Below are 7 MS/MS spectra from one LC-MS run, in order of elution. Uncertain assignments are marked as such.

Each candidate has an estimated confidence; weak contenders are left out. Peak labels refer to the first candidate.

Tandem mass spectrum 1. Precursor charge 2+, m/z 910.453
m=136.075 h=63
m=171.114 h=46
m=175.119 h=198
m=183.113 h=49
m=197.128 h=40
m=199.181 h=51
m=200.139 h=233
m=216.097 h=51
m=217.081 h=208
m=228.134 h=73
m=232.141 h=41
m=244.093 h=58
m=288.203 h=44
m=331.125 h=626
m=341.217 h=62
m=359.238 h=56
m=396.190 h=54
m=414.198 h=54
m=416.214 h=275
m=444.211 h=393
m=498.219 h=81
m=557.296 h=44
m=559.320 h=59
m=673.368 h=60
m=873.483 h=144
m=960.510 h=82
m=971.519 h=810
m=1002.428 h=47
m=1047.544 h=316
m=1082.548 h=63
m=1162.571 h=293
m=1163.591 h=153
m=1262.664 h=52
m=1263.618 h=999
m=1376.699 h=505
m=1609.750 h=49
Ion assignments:
y1 +R	175.12
y2 +I	288.20
y3 +A	359.24
y5 +AE	559.32
y6 +N	673.37
y8 +SL	873.48
y9 +S	960.51
y10 +S	1047.54
y11 +D	1162.57
y12 +T	1263.62
y13 +I	1376.70
b2 +SQ[Deamidated]	217.08
b3 +N	331.13
b4 +I	444.21
b5 +I	557.30
a4	416.21
internal-NI-28	200.14
internal-Q[Deamidated]N-28	216.10
internal-NI	228.13
internal-Q[Deamidated]N	244.09
internal-NII	341.22
Match: SQ[Deamidated]NIITDSSSLNAEAIR
Chance of being right: 75%
Could also be: SQN[Deamidated]IITDSSSLNAEAIR - 20%
Same sequence; the site is what is uncertain.
From protein: Spectrin beta chain, non-erythrocytic 1 (Sptbn1, Q62261)

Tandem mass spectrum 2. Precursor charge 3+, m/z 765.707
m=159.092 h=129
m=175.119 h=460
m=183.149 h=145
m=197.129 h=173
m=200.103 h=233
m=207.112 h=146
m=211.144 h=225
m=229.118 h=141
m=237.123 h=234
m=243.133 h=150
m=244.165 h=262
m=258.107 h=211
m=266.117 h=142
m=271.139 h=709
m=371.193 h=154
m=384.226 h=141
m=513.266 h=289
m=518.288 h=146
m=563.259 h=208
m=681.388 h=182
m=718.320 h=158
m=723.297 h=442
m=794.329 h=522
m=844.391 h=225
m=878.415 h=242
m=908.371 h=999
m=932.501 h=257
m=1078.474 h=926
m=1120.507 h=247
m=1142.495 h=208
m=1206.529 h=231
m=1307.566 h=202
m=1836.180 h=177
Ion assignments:
y1 +R	175.12
y4 +EQM	563.26
y5 +C[Carbamidomethyl]	723.30
y6 +A	794.33
y7 +N	908.37
y9 +GL	1078.47
y10 +Q	1206.53
y11 +T	1307.57
b3 +AAQ	271.14
b4 +L	384.23
b5 +E	513.27
internal-PI-28	183.15
internal-AQ	200.10
internal-PI	211.14
internal-LE	243.13
internal-EQ	258.11
internal-QLE	371.19
Match: AAQLEPITYTQGLNAC[Carbamidomethyl]EQMR isolated at M+1
Chance of being right: 99%
PTMs: carbamidomethylation on C16 | Theoretical neutral mass: 2293.0831 Da | Explained intensity: 67% | From protein: Rho-related GTP-binding protein RhoF (Rhof, Q8BYP3)

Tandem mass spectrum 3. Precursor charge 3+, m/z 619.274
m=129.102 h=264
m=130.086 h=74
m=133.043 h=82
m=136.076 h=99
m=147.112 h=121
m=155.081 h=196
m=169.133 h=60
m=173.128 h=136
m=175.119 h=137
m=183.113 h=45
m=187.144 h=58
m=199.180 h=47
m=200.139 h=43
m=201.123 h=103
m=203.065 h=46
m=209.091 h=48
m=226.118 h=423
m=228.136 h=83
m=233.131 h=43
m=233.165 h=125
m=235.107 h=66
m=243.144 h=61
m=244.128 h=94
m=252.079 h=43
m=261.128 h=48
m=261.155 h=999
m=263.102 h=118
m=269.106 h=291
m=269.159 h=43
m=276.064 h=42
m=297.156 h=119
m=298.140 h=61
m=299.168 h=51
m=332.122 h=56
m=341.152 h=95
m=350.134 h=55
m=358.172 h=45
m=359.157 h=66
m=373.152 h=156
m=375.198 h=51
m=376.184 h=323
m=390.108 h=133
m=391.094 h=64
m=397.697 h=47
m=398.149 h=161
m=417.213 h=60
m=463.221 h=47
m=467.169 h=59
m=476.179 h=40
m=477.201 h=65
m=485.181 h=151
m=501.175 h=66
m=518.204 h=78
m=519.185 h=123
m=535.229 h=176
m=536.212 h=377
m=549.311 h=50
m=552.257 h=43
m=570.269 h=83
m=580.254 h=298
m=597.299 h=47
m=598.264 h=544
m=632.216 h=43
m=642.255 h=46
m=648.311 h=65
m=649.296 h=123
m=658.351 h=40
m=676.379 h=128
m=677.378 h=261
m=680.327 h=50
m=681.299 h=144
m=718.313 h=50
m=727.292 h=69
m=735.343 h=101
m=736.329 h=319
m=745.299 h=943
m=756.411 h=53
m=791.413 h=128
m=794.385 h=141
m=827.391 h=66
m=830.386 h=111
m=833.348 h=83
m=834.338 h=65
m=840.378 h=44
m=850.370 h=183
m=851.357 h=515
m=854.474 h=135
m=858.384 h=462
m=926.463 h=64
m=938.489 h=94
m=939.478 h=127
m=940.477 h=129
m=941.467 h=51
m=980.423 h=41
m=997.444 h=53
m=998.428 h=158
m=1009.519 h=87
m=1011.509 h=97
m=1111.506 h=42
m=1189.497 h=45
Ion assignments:
y1 +K	147.11
y2 +N	261.16
y3 +N[Deamidated]	376.18
y4 +C[Carbamidomethyl]	536.21
y5 +I	649.30
y6 +S	736.33
y7 +D	851.36
y8 +F	998.43
y9 +L	1111.51
b2 +MH	269.11
b3 +E	398.15
b4 +S	485.18
b5 +L	598.26
b6 +M[Oxidation]	745.30
b6^2	373.15
b7 +L	858.38
y1-18	129.10
y1-17	130.09
y2-18	243.14
y2-17	244.13
y3-18	358.17
y3-17	359.16
y4-18	518.20
y4-17	519.19
y6-18	718.31
y7-18	833.35
b4-18	467.17
b5-18	580.25
b6-64	681.30
b6-18	727.29
b7-64	794.39
b7-18	840.38
b10-18	1189.50
a5	570.27
a7	830.39
internal-SL-28	173.13
internal-SL-18	183.11
internal-SL	201.12
internal-DS	203.07
internal-LM[Oxidation]-28	233.13
internal-FD-28	235.11
internal-LM[Oxidation]	261.13
internal-FD	263.10
internal-C[Carbamidomethyl]N[Deamidated]	276.06
internal-FDS-18	332.12
internal-FDS	350.13
internal-C[Carbamidomethyl]N[Deamidated]N	390.11
internal-LFDS	463.22
internal-DSIC[Carbamidomethyl]	476.18
internal-ESLM[Oxidation]	477.20
immonium C(cam)	133.04
Match: MHESLM[Oxidation]LFDSIC[Carbamidomethyl]N[Deamidated]NK
Chance of being right: 98%
PTMs: oxidation on M6, carbamidomethylation on C12 and deamidation on N13 | Theoretical neutral mass: 1854.7950 Da | Explained intensity: 66% | From protein: Guanine nucleotide-binding protein G(o) subunit alpha (Gnao1, P18872)

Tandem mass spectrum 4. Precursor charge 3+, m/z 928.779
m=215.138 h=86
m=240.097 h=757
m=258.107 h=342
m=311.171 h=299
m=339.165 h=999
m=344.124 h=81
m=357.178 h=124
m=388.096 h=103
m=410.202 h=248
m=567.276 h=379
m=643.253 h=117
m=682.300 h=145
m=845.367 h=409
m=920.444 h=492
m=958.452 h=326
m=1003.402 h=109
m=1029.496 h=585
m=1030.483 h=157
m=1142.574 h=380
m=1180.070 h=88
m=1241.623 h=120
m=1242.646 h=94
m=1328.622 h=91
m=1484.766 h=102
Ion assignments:
y4	567.28
y5 +D	682.30
y6 +Y	845.37
y7 +L	958.45
y8 +A	1029.50
y9 +L	1142.57
y10 +V	1241.62
b2 +Q[Deamidated]Q	258.11
b3 +V	357.18
b2-18	240.10
b3-18	339.17
b4-18	410.20
Match: Q[Deamidated]QVAPMDDETGKELVLALYDYQEK
Chance of being right: 85%
PTMs: deamidation on Q1 | Theoretical neutral mass: 2783.3211 Da | Explained intensity: 73% | From protein: Spectrin alpha chain, non-erythrocytic 1 (Sptan1, P16546)

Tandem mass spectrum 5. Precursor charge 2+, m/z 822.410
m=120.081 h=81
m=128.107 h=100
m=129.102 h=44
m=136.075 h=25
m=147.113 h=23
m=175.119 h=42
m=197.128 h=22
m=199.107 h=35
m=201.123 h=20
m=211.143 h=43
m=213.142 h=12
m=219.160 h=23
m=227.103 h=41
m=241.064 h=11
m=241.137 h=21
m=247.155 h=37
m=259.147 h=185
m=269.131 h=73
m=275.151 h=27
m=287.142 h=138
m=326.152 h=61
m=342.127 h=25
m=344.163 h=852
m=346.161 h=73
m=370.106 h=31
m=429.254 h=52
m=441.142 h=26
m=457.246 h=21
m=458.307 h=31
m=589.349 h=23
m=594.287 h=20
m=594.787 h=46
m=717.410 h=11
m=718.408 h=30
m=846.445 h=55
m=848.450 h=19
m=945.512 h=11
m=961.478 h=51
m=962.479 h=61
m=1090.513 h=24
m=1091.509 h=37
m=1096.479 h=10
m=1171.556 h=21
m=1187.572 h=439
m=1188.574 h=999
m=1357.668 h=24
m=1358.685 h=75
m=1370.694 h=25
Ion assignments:
y1 +R	175.12
y4 +GLL	458.31
y5 +M	589.35
y6 +Q	717.41
y7 +E	846.45
y8 +D	961.48
y9 +E	1090.51
y10 +P	1187.57
y10^2	594.29
y12 +GI	1357.67
b2 +[Acetyl]-IM	287.14
b3 +G	344.16
b4 +I	457.25
b2-18	269.13
b3-18	326.15
a1	128.11
a2	259.15
a4	429.25
internal-PE-28	199.11
internal-IP	211.14
internal-PE	227.10
internal-PED	342.13
y8 13C	962.48
Match: [Acetyl]-IMGIPEDEQMGLLR
Chance of being right: 85%
PTMs: acetylation on the N-terminus | Theoretical neutral mass: 1642.8059 Da | Explained intensity: 58% | From protein: Myosin-9 (Myh9, Q8VDD5)

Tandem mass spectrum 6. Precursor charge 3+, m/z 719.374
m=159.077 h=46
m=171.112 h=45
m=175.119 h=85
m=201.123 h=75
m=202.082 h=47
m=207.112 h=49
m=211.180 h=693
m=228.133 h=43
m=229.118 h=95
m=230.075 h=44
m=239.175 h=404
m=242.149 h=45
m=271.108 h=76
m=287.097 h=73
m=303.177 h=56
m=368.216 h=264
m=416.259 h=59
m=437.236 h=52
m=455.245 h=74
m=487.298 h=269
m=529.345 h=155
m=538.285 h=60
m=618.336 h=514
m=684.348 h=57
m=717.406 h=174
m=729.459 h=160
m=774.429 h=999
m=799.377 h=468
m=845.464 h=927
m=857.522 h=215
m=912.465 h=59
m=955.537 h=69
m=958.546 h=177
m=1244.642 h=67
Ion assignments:
y1 +R	175.12
y2 +Q	303.18
y3 +L	416.26
y4 +A	487.30
y5 +M	618.34
y6 +V	717.41
y7 +G	774.43
y8 +A	845.46
y9 +L	958.55
y12 +GND	1244.64
b2 +[Delta:H(2)C(2)]-VI	239.18
b3 +E	368.22
b4 +S	455.25
b6 +TQ	684.35
b7 +D	799.38
b8 +L	912.47
b4-18	437.24
b5-18	538.29
a2	211.18
internal-LG	171.11
internal-DL-28	201.12
internal-ND-28	202.08
internal-AGV	228.13
internal-DL	229.12
internal-ND	230.08
internal-LQ	242.15
internal-GND	287.10
Match: [Delta:H(2)C(2)]-VIESTQDLGNDLAGVMALQR
Chance of being right: 85%
PTMs: an acetaldehyde adduct on the N-terminus | Theoretical neutral mass: 2155.0943 Da | Explained intensity: 89% | From protein: Spectrin beta chain, non-erythrocytic 1 (Sptbn1, Q62261)

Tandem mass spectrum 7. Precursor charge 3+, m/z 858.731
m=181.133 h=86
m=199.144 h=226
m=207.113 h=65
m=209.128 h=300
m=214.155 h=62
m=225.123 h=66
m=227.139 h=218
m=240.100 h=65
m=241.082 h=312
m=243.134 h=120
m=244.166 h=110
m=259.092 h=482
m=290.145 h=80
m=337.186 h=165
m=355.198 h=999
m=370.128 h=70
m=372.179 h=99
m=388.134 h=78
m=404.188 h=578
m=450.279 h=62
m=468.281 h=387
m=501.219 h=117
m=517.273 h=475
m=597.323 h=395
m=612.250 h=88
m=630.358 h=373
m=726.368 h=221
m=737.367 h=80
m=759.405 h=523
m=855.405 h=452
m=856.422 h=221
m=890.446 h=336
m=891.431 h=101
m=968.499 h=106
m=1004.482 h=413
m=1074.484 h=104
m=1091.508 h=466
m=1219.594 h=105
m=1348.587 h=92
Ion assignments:
y2 +DR	290.15
y3 +N	404.19
y4 +L	517.27
y5 +L	630.36
y6 +E	759.41
y7 +M	890.45
y8 +N	1004.48
y9 +S	1091.51
b2 +[Acetyl]-IA	227.14
b3 +Q	355.20
b4 +L	468.28
b5 +E	597.32
b6 +E	726.37
b7 +E	855.41
b8 +L	968.50
y9-17	1074.48
b2-18	209.13
b3-18	337.19
a2	199.14
internal-LE-18	225.12
internal-EE-18	241.08
internal-LE	243.13
internal-EE	259.09
internal-EEE-18	370.13
internal-LEE	372.18
internal-EEE	388.13
internal-LEEE	501.22
Match: [Acetyl]-IAQLEEELEEEQSNMELLNDR
Chance of being right: 90%
PTMs: acetylation on the N-terminus | Theoretical neutral mass: 2573.1803 Da | Explained intensity: 88% | From protein: Myosin-10 (Myh10, Q61879)

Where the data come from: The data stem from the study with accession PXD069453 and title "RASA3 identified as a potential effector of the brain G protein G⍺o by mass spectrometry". Sample source (organism): Mus musculus. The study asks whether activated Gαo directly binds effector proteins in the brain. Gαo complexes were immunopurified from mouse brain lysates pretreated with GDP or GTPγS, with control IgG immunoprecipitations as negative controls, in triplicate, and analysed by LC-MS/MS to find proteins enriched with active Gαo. Sample conditions: material: whole brain lysate immunoprecipitate; treatment: anti-Gαo IP, GTPγS; dose: 100 µM nucleotide; extract: gel plug in-gel tryptic digest. Proteolysis was carried out with trypsin. The data come from Q Exactive Plus.